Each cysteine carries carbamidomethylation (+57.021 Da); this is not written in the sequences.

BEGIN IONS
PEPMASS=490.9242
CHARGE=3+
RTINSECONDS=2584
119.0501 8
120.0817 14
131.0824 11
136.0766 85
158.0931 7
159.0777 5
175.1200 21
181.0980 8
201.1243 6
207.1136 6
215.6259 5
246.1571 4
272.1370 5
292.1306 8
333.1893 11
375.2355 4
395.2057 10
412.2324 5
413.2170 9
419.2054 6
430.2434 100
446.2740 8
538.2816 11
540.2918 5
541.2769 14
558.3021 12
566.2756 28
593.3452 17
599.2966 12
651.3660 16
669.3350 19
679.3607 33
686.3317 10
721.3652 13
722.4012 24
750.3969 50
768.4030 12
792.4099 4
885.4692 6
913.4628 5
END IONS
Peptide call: RDFFLAYQPSAR
Reliability: confident, 99%
Precursor error: +6.3 ppm; Matched intensity: 82%; Backbone bonds with an ion: 10 of 11; Protein: Calpain-8 (CAPN8, A6NHC0); Organism: Homo sapiens; Precursor neutral mass: 1469.751 Da; Order not fixed by the main ion series: R1-D2
Fragment annotation: 120.0817: imm. F; 131.0824: internal SA-CO; 136.0766: imm. Y; 158.0931: y1-NH3+; 159.0777: internal SA; 175.1200: y1+; 207.1136: y4-NH3++; 215.6259: y4++; 246.1571: y2+; 272.1370: b2+; 292.1306: internal YQ; 333.1893: y3+; 412.2324: y4-H2O+; 413.2170: y4-NH3+; 419.2054: b3+; 430.2434: y4+; 538.2816: a4+; 540.2918: y5-H2O+; 541.2769: y5-NH3+; 558.3021: y5+; 566.2756: b4+; 651.3660: a5+; 679.3607: b5+; 721.3652: y6+; 722.4012: a6+; 750.3969: b6+; 792.4099: y7+; 885.4692: a7+; 913.4628: b7+

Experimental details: The sample originates from Homo sapiens. The technique used to fragment the peptides was HCD.